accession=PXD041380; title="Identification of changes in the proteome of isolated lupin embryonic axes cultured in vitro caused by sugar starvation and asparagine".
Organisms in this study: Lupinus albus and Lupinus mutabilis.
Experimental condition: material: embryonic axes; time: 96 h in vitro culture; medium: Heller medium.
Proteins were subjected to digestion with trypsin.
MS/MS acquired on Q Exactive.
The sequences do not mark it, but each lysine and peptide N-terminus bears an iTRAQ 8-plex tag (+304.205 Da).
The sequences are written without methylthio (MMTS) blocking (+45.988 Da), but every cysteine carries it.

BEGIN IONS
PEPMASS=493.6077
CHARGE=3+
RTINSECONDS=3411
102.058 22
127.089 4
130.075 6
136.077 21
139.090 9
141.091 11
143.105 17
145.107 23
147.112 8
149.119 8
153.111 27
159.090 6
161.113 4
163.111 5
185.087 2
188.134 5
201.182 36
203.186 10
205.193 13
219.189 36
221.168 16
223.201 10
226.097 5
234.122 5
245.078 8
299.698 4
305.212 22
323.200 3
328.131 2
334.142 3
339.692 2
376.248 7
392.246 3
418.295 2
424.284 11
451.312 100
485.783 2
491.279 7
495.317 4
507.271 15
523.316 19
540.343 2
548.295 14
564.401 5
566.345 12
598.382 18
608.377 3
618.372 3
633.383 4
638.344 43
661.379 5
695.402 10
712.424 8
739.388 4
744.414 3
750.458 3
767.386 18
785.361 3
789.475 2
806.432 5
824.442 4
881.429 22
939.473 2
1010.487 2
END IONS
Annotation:
y2²⁺ 299.698
intact tag 305.212
a1 424.284
y1 451.312
a2 495.317
b2 523.316
y2 598.382
b3 638.344
y3-NH3 695.402
y3 712.424
a4 739.388
b4 767.386
y4-NH3 824.442
b5 881.429
y5-NH3 939.473
b6-H2O 1010.487
Candidate peptides: {"FADENFK": "high, 90%"}
Mods: only the fixed ones; Elemental formula: C54[13C]14H103N15[15N]2O19; Calculated mass: 1477.8027 Da; Backbone bonds with an ion: 5 of 6; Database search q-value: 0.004; Observed mass: 1477.801 Da; Residues whose order the peaks leave open: F1-A2